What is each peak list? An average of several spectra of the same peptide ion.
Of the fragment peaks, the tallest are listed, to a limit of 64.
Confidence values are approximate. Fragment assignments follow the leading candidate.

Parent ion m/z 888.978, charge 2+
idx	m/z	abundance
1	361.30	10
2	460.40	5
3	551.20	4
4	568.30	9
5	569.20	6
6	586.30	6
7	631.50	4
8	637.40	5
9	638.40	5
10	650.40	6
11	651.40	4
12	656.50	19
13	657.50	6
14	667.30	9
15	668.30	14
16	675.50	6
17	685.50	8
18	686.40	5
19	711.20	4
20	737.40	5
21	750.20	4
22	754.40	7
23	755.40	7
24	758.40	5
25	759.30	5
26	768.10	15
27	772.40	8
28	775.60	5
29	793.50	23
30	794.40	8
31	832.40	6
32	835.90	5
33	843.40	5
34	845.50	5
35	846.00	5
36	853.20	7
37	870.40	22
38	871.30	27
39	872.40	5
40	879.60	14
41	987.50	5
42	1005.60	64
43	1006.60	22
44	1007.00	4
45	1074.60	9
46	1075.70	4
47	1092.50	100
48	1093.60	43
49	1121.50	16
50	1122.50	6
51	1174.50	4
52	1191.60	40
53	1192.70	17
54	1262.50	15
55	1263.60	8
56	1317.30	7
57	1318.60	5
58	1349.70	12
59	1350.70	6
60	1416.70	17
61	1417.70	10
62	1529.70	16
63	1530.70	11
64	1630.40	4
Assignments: 361.30 is y3, 460.40 is y4, 656.50 is y6, 793.50 is y7, 1005.60 is y9, 1092.50 is y10, 1191.60 is y11, 1262.50 is y12, 1349.70 is y13, 675.50 is y13++, 768.10 is y15++, 832.40 is y16++, 586.30 is b6, 685.50 is b7, 772.40 is b8, 1121.50 is b11, 1416.70 is b14, 1529.70 is b15, 775.60 is y7-H2O, 987.50 is y9-H2O, 1074.60 is y10-H2O, 1174.50 is y11-NH3, 568.30 is b6-H2O, 667.30 is b7-H2O, 668.30 is b7-NH3, 754.40 is b8-H2O, 657.50 is y6 13C, 794.40 is y7 13C, 1006.60 is y9 13C, 1093.60 is y10 13C, 1122.50 is b11 13C, 1192.70 is y11 13C, 1263.60 is y12 13C, 1350.70 is y13 13C, 1417.70 is b14 13C, 1530.70 is b15 13C
Candidates:
* LENASAVSPDHPVVITK	99%
Molecular formula: C78H129N21O26 | Cleavages seen: 12 of 16

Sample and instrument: Taxonomy: Schizosaccharomyces pombe. Which fragmentation method? CID. Fragment tolerance: 0.5 m/z.